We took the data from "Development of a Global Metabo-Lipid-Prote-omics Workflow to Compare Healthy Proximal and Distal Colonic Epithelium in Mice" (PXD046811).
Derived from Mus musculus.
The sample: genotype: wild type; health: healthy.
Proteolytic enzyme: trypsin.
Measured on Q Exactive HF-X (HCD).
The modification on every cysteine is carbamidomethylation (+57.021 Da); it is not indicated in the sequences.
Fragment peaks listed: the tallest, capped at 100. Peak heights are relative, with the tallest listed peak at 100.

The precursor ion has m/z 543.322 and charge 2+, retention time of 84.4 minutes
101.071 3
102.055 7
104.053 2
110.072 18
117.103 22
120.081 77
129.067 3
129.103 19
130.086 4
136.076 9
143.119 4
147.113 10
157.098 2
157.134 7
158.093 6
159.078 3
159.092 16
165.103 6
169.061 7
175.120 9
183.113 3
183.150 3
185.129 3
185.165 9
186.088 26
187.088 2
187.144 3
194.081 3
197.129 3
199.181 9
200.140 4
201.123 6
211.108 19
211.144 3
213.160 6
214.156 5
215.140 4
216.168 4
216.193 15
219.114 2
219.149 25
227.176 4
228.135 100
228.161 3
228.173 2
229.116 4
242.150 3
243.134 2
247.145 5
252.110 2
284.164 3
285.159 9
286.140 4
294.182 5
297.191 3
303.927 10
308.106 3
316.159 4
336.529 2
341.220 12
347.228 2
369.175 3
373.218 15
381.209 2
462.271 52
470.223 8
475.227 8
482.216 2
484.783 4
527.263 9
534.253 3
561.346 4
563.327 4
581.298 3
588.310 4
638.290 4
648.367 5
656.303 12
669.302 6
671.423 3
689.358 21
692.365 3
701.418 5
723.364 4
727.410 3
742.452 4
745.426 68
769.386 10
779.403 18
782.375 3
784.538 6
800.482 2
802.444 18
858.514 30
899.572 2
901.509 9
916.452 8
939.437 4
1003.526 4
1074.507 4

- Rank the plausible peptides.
  VQLPSVPAFK
Match confidence: 0.99

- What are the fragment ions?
  147.11: y1 | 294.18: y2 | 462.27: y4 | 561.35: y5 | 648.37: y6 | 745.43: y7 | 373.22: y7++ | 858.51: y8 | 228.14: b2 | 341.22: b3 | 129.10: y1-H2O | 130.09: y1-NH3 | 727.41: y7-H2O | 484.78: y9-H2O++ | 211.11: b2-NH3 | 200.14: a2 | 183.15: int(LP-CO) | 197.13: int(VP) | 211.14: int(LP) | 214.16: int(QL-CO) | 219.11: int(AF) | 242.15: int(QL) | 101.07: imm Q | 120.08: imm F